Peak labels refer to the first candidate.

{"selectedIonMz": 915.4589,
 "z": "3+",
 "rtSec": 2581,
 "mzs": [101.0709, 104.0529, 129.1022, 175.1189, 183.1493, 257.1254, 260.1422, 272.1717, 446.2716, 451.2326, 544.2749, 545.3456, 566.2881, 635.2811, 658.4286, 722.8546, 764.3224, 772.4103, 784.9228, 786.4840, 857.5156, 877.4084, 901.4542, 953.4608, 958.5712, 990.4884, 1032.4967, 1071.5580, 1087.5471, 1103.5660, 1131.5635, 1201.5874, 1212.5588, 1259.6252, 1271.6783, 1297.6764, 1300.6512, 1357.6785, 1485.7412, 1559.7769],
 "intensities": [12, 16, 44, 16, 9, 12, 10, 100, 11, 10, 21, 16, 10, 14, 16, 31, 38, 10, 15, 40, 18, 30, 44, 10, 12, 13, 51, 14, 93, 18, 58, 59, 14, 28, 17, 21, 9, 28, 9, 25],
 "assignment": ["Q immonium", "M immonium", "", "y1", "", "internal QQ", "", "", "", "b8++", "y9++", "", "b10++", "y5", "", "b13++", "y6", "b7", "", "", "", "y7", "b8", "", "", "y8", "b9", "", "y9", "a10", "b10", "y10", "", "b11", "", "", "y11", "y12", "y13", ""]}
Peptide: NALRVSMEMVQQGVNPLIEEEMAR, 99%
Mods: none; Chemical formula: C114H194N34O38S3; Calculated mass: 2743.3455 Da; Error: +3.4 ppm; Intensity explained: 62%; Bonds covered: 14 of 23; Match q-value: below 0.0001; Source protein: Phosphate acyltransferase (plsX, B2UMF9); Protein positions: 313-336; Measured neutral mass: 2743.355 Da
Probable co-eluting peptide: MKLDYVDIFYAHRHDPETPLEETAGALVTAVR [z=4] - b2 at 260.1422 | y4 at 446.2716 | y6 at 658.4286 | y8 at 786.4840 | y9 at 857.5156 | y10 at 958.5712

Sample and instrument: In terms of species, the sample is from Akkermansia muciniphila ATCC BAA-835. Conditions of this sample: strain: MucT (ATCC BAA-835); material: cells; medium: basal medium; treatment: vehicle control; time: 21 h. Proteolysis: trypsin. MS instrument: Orbitrap Exploris 480 | fragmentation: HCD.